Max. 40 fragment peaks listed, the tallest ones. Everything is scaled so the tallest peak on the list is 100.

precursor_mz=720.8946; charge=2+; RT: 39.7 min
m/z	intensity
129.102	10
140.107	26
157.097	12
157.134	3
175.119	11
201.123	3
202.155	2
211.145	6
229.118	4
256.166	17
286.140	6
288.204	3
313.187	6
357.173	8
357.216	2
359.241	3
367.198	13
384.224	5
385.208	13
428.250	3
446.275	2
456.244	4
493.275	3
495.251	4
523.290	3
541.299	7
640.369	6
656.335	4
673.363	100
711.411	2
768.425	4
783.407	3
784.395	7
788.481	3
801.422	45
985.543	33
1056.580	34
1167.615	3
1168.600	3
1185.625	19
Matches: {"VGVEAK[+72.0211]QPNSAIR": "75%"}
Neutral mass: 1439.775 Da
Peak assignments: y9+ = 1056.58, y8+ = 985.54, y10+ = 1185.63, b3+ = 256.17, b4+ = 385.21, b4-H2O+ = 367.20, b2+ = 157.10, y1+ = 175.12, a2+ = 129.10, internal GVE = 286.14, internal VE = 229.12, b5+ = 456.24, y2+ = 288.20, y10-H2O+ = 1167.62, y8++ = 493.28, y10-NH3+ = 1168.60, a5+ = 428.25, y3+ = 359.24, internal VE-CO = 201.12, y4+ = 446.28, a4+ = 357.22

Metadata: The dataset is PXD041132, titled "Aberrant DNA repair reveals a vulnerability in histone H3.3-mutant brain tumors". Source species: Homo sapiens. Experimental condition: strain: U2OS; material: cells (histone gel bands from total extract). Protein digestion was performed with trypsin. Peptides were fragmented with HCD and the spectra were recorded on Q Exactive HF.